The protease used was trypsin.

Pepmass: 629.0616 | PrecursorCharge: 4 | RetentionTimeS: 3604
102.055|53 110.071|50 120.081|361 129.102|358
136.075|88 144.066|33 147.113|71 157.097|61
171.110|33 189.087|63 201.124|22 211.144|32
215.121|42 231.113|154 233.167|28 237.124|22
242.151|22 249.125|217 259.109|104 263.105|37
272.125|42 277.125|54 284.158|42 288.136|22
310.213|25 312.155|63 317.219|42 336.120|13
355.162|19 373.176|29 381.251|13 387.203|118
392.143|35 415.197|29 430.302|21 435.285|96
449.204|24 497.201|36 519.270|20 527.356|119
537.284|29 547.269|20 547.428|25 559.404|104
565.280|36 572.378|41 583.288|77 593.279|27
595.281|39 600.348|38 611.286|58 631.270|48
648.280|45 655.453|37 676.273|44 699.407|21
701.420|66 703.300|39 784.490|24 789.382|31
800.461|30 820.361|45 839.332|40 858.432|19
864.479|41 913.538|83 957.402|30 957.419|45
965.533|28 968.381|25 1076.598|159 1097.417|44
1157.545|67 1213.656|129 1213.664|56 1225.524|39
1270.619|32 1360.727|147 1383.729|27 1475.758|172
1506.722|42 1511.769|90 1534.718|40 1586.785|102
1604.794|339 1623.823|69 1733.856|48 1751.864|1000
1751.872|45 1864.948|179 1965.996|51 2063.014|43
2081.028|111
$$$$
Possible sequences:
1) EFGVDTIFEDFHYEEKPLVAK (confident, 99%)
Modified residues: none
Mass error: +0.4 ppm
Explained intensity: 64%
Measured neutral mass: 2512.217 Da
Residues whose order the peaks leave open: E1-V4, V19-A20
Peak assignments:
1751.864	y14
120.081	imm(F)
129.102	y1-H2O
1604.794	y13
249.125	a2
1864.948	y15
1475.758	y12
1076.598	y9
1360.727	y11
1213.656	y10
527.356	y5
2081.028	y17
259.109	b2-H2O
1586.785	y13-H2O
136.075	imm(Y)
913.538	y8
147.113	y1
157.097	GV internal
102.055	a1
1965.996	y16
110.071	imm(H)
631.270	b6-H2O
1733.856	y14-H2O
2063.014	y17-H2O
272.125	GVD internal
317.219	y3
655.453	y6
263.105	DF internal
392.143	FED internal
211.144	PL internal
415.197	b4-H2O
310.213	PLV internal
784.490	y7
201.124	y2-NH3
430.302	y4
381.251	PLVA internal